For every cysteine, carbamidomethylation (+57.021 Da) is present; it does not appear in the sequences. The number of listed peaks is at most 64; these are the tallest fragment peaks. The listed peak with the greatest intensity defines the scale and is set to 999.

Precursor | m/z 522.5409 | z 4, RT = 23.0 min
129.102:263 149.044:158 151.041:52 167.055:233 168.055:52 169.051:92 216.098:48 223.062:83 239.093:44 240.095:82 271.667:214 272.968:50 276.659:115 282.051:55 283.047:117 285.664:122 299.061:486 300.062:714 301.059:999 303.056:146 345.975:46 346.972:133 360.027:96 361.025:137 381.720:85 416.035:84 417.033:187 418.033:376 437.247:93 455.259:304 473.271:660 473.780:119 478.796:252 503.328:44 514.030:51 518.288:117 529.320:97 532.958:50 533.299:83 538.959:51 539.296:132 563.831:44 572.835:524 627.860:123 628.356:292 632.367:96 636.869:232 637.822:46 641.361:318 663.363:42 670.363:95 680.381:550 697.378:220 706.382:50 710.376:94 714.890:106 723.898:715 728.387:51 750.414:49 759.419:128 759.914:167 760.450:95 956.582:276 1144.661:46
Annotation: 503.33 = y4; 632.37 = y5 +E; 956.58 = y8 +PVK; 478.80 = y8^2+; 529.32 = y9^2+ +T; 1144.66 = y10 +S; 572.84 = y10^2+; 636.87 = y11^2+ +Q; 680.38 = y12^2+ +S; 723.90 = y13^2+ +S; 759.42 = y14^2+ +A; 538.96 = y15^3+ +P; 473.27 = b5; 285.66 = b6^2+ +P; 641.36 = b7 +A; 728.39 = b8 +S; 129.10 = y1-H2O; 563.83 = y10-H2O^2+; 627.86 = y11-H2O^2+; 628.36 = y11-NH3^2+; 714.89 = y13-H2O^2+; 750.41 = y14-H2O^2+; 455.26 = b5-H2O; 276.66 = b6-H2O^2+; 710.38 = b8-H2O; 518.29 = precursor-NH3^4+; 216.10 = int. SQ; 759.91 = y14^2+ iso1
Best hit: KVASSPASSQSTPVKETVRK
ID confidence: 0.99
Chemical formula: C88H155N27O31 | Theoretical neutral mass: 2086.1382 Da | Intensity explained: 50% | Backbone bonds with an ion: 10 of 19 | Observed mass: 2086.134 Da | Order not shown by the fragments: K1-S5, P13-K15, T17-K20

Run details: This sample is of Homo sapiens origin. Ion dissociation was performed by HCD.